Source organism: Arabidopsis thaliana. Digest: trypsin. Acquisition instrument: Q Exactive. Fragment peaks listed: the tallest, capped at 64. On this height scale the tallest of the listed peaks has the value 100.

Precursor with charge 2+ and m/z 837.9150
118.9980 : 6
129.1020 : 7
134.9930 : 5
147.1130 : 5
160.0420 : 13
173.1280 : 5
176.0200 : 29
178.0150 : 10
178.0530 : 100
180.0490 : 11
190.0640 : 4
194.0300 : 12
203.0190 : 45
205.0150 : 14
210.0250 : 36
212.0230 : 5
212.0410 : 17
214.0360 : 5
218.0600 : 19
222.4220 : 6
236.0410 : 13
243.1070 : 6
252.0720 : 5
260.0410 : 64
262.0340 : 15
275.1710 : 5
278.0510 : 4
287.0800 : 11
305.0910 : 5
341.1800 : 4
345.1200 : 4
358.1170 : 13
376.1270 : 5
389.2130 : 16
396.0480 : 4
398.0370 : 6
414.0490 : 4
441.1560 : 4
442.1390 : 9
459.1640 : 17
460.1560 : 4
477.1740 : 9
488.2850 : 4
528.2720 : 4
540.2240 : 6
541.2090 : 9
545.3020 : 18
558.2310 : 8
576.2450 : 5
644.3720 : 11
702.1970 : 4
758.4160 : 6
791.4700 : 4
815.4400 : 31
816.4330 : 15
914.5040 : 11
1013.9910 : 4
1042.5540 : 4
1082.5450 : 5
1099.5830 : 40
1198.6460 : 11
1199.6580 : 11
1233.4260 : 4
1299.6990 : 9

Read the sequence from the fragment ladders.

The neutral mass calculated from the precursor m/z 837.9150 and charge 2+ is 1673.815 Da.

y series | from C-terminus | start H2O + H+ (19.018):
y1 147.1130: +128.0952 = K
y2 275.1710: +128.0580 = Q
y3 389.2130: +114.0420 = N
y4 488.2850: +99.0720 = V
y5 545.3020: +57.0170 = G
y6 644.3720: +99.0700 = V
y7 758.4160: +114.0440 = N
y8 815.4400: +57.0240 = G
y9 914.5040: +99.0640 = V
y10 1042.5540: +128.0500 = Q
y11 1099.5830: +57.0290 = G
y12 1198.6460: +99.0630 = V
y13 1299.6990: +101.0530 = T
Subtract the last y ion from the whole peptide (MH+): 375.12 = residues not identified by this step

Here is the b series, read from the N-terminus and starting from a proton (1.007):
b2 218.0600: +217.0527 = a gap, perhaps C(+57.02) + G
b3 305.0910: +87.0310 = S
b4 376.1270: +71.0360 = A
b5 477.1740: +101.0470 = T
b6 576.2450: +99.0710 = V

So far the sequence reads [217.0527 Da]SATVGQVGNVGVNQK, with masses in place of the unread parts.

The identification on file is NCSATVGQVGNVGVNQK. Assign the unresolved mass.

217.0527 = NC (calculated 217.052)
The whole peptide comes to 1673.816 Da, against 1673.815 measured.

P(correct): 0.99
Matched peaks:
- y11, 1099.5830
- y8, 815.4400
- b2, 218.0600
- y5, 545.3020
- b5-H2O, 459.1640
- y3, 389.2130
- b4-H2O, 358.1170
- y12 isotope, 1199.6580
- y12, 1198.6460
- y9, 914.5040
- y6, 644.3720
- b3-H2O, 287.0800
- b5, 477.1740
- y13, 1299.6990
- b6-H2O, 558.2310
- y1-H2O, 129.1020
- y7, 758.4160
- b6, 576.2450
- y2, 275.1710
- b3, 305.0910
- y1, 147.1130
- b4, 376.1270
- y11-NH3, 1082.5450
- y4, 488.2850
- y10, 1042.5540
- b5-NH3, 460.1560
- y5-NH3, 528.2720
- a2, 190.0640